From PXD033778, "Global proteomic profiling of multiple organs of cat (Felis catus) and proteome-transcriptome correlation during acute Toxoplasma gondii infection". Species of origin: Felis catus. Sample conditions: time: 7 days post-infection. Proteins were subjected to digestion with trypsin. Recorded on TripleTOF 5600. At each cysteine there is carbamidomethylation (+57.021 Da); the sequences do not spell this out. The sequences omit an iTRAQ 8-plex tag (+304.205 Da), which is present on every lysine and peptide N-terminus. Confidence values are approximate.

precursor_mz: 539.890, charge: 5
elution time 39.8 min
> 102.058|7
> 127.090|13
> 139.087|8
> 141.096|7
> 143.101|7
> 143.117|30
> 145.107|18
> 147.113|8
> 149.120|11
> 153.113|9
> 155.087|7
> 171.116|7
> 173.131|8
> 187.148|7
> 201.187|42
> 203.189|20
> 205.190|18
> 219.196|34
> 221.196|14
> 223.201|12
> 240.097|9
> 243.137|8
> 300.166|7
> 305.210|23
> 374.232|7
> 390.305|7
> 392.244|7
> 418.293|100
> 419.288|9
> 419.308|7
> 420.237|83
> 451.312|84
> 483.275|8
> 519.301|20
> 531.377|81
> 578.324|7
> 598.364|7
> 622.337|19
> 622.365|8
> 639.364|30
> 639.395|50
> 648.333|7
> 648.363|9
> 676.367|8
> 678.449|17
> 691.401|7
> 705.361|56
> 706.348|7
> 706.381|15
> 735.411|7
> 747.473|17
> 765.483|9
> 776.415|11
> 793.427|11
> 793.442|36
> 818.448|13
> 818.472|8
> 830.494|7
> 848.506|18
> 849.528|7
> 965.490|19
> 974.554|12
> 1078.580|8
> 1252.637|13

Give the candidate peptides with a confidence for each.
1. DVEGIVGLEQVSSLGDGPPGGPRR (0.99)

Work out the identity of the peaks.
305.210 [tag ion] | 392.244 [a1+] | 420.237 [b1+] | 519.301 [b2+] | 622.337 [y6-NH3+] | 639.364 [y6+] | 648.363 [b3+] | 676.367 [y14++] | 705.361 [b4+] | 776.415 [y8-NH3+] | 793.442 [y8+] | 818.448 [b5+] | 965.490 [y10+] | 974.554 [b7+] | 1078.580 [y11+] | 1252.637 [y13+]

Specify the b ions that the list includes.
b1, b2, b3, b4, b5 and b7.

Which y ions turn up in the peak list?
y6, y8, y10, y11, y13 and y14.

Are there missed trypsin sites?
1: after R23.

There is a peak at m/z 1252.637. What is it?
The identity of the m/z 1252.637 peak is y13+: the last 13 residues (SSLGDGPPGGPRR), charge 1+.